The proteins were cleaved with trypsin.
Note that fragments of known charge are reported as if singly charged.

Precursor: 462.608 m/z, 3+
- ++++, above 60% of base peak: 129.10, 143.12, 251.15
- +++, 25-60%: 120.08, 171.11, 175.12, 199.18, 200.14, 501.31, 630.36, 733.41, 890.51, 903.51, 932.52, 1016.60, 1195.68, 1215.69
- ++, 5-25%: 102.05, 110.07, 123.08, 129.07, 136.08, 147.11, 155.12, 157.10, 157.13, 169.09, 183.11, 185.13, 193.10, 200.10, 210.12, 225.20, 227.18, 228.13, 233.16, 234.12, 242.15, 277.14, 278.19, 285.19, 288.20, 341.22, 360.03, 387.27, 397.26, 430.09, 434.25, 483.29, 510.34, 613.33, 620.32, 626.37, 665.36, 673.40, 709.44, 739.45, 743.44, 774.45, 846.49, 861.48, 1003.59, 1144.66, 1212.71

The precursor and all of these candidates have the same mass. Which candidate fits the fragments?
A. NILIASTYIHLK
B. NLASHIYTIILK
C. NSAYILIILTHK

Candidate A. Matched fragment ions of the b and y series: 9 for A, 2 for B and 1 for C.

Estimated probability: 99%
Annotation:
110.07	H immonium
129.10	y1-18
136.08	Y immonium
147.11	y1
200.14	a2
210.12	b2-18
228.13	b2
341.22	b3
397.26	y3
510.34	y4
673.40	y5
774.45	y6
861.48	y7
932.52	y8